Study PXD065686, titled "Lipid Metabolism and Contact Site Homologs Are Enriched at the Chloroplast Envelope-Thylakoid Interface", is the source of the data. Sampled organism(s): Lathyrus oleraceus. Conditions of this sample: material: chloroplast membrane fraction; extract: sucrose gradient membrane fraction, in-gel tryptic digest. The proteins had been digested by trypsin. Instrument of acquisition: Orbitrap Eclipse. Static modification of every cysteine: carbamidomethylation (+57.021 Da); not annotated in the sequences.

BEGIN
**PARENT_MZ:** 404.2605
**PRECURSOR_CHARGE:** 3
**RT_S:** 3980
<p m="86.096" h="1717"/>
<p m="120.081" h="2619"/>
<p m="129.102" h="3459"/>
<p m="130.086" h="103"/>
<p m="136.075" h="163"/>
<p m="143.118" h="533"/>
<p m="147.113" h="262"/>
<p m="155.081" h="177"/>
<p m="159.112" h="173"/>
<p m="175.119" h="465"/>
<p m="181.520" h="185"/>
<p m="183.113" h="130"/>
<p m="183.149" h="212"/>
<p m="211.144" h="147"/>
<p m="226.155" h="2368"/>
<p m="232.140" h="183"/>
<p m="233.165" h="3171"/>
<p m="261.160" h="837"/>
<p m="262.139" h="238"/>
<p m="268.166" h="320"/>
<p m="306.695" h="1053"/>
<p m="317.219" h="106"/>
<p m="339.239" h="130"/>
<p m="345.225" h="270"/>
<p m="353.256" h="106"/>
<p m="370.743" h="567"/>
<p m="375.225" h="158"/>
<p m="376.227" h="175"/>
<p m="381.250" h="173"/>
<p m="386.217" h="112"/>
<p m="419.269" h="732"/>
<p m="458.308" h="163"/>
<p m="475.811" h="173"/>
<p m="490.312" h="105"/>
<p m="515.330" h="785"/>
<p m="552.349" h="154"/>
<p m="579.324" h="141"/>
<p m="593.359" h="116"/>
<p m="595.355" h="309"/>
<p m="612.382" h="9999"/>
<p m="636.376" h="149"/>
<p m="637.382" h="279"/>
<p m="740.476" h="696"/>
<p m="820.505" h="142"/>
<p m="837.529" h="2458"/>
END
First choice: IFIPKPGIIGR, 99%
Mods: none
Mass error: -0.1 ppm
Matched intensity: 81%
Bonds covered: 9 of 10
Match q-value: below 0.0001
Neutral mass: 1209.760 Da
Residues the ladder does not order: I1-F2
Labelled peaks: 612.382 -> y6, 233.165 -> a2, 120.081 -> imm. F, 837.529 -> y8, 226.155 -> internal PK, 86.096 -> imm. L/I, 306.695 -> y6^2, 261.160 -> b2, 515.330 -> y5, 419.269 -> y8^2, 740.476 -> y7, 370.743 -> y7^2, 175.119 -> y1, 268.166 -> internal PGI, 595.355 -> y6-17, 345.225 -> y3, 183.149 -> internal IP-28, 232.140 -> y2, 155.081 -> internal PG, 381.250 -> internal PGII, 475.811 -> y9^2, 458.308 -> y4, 211.144 -> internal IP, 820.505 -> y8-17, 339.239 -> internal IPK